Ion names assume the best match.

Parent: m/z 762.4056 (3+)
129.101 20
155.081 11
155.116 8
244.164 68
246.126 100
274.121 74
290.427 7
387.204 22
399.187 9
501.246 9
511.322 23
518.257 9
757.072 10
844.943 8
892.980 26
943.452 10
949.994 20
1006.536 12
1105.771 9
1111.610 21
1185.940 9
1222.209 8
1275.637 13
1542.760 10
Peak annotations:
m/z 244.164: y2 +PK
m/z 511.322: y5 +PGI
m/z 1111.610: y10
m/z 892.980: y16++
m/z 949.994: y17++ +N
m/z 1006.536: y18++ +I
m/z 274.121: b2 +C(+57.02)L
m/z 387.204: b3 +I
m/z 501.246: b4 +N
m/z 129.101: y1-H2O
m/z 246.126: a2
m/z 155.081: int PG
m/z 399.187: int PTEA
Putative IDs:
  C(+57.02)LINPTEAFKPNEFLPGIPK	90%
Molecular formula: C106H165N25O29S; Theoretical neutral mass: 2284.1926 Da; Backbone bonds with an ion: 6 of 19; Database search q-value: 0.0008; Protein match: F-box domain-containing protein (pes-2.1, G5ECQ5); Position in protein: 200-219; Protein's organism: Caenorhabditis elegans; Order not fixed by the main ion series: C1-L2, P5-K10, P11-L15, P16-I18, P19-K20

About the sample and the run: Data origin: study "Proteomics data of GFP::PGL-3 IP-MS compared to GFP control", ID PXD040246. Derived from Caenorhabditis elegans. Conditions of this sample: material: embryos; treatment: heat stress (26 °C); extract: GFP-Trap immunoprecipitation. Cleavage enzyme: trypsin. The spectra come from Orbitrap Exploris 480, and fragmentation was by HCD.